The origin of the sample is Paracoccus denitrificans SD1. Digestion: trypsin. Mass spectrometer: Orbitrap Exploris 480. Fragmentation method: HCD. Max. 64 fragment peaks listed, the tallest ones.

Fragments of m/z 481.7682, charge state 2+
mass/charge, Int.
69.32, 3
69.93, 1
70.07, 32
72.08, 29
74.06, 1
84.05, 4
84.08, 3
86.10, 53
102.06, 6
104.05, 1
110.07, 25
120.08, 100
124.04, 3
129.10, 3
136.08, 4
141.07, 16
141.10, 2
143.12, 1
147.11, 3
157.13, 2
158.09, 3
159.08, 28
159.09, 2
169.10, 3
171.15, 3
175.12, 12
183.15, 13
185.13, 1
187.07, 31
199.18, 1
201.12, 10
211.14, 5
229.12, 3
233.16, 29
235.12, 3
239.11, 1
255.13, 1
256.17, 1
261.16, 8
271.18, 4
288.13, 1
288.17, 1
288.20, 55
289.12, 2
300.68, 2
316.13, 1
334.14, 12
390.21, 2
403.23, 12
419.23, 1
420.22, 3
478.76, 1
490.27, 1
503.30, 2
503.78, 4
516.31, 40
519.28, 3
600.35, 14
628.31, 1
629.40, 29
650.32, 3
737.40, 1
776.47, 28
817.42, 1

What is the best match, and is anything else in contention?
GEFLLDLR
Chance of being right: 99%

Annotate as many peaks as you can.
84.05 (immonium E-H2O), 86.10 (immonium L/I), 102.06 (immonium E), 120.08 (immonium F), 158.09 (y1-NH3), 159.08 (a2), 175.12 (y1), 187.07 (b2), 201.12 (internal LD-CO), 229.12 (internal LD), 233.16 (internal FL-CO), 261.16 (internal FL), 271.18 (y2-NH3), 288.20 (y2), 316.13 (b3-H2O), 334.14 (b3), 403.23 (y3), 516.31 (y4), 629.40 (y5), 776.47 (y6)